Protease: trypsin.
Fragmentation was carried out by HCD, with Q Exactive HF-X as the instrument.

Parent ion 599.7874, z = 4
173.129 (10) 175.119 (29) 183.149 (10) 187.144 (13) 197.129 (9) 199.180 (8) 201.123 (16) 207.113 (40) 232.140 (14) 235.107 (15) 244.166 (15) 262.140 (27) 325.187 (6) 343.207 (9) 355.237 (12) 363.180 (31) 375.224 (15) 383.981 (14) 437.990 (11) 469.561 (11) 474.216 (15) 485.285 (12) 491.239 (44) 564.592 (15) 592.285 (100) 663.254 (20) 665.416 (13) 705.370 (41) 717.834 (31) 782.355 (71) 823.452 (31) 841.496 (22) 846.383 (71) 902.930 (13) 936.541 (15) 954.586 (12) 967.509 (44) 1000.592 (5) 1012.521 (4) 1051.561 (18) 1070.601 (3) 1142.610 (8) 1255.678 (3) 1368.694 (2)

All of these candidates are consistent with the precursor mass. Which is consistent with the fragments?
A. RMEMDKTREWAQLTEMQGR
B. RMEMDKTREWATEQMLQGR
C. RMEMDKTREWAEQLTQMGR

Option: C; peptide: RMEMDKTREWAEQLTQMGR.

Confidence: 0.99
Ion assignments: y5 = 592.285 | b13²⁺ = 846.383 | b12²⁺ = 782.355 | y4 = 491.239 | y6 = 705.370 | y3 = 363.180 | b11²⁺ = 717.834 | y1 = 175.119 | b5 = 663.254 | b13³⁺ = 564.592 | y4-NH3 = 474.216 | y2 = 232.140 | b14²⁺ = 902.930